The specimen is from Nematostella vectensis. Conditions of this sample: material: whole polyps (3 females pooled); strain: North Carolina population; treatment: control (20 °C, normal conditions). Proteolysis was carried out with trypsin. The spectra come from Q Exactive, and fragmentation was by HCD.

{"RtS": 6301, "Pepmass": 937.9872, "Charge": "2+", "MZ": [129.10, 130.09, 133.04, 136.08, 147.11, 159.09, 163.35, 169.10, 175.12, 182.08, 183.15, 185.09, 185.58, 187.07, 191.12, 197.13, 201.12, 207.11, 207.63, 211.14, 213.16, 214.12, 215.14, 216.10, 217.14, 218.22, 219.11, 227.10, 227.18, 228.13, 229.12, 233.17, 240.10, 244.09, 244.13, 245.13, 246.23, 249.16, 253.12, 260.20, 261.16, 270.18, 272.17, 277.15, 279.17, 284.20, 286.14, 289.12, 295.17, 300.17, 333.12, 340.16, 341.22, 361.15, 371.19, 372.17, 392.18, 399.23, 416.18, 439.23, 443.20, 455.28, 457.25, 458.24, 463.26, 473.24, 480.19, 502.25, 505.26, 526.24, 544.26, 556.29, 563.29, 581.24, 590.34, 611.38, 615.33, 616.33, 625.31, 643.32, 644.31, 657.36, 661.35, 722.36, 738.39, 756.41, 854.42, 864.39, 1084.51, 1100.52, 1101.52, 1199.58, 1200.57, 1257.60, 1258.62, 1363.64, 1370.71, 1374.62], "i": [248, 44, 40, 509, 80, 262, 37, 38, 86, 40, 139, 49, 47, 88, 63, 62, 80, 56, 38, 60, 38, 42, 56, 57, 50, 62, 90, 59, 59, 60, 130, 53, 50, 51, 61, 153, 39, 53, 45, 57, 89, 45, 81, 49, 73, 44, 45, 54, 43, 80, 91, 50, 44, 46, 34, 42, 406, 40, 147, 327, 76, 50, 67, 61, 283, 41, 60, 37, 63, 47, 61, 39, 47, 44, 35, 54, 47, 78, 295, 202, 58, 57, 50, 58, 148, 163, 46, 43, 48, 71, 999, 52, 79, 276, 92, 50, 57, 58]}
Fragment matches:
129.10 → y1-H2O
130.09 → y1-NH3
136.08 → Imm-Y
147.11 → y1
249.16 → a2
260.20 → y2
270.18 → internal LGV
277.15 → b2
340.16 → internal PQN
392.18 → b3
399.23 → internal DLLG
439.23 → internal VPQN
505.26 → b4
657.36 → b6-H2O
1084.51 → y10-NH3
1101.52 → y10
1200.57 → y11
1257.60 → y12
1370.71 → y13
Best match: LYDLLGVPQNASDNDIK
Reliability: 99%
Monoisotopic mass: 1873.9422 Da | Protein: Uncharacterized protein (NEMVEDRAFT_v1g118966, A7SHV1) | Protein positions: 6-22 | Species: Nematostella vectensis | Measured neutral mass: 1873.960 Da | Residues whose order the peaks leave open: L1-Y2, P8-D15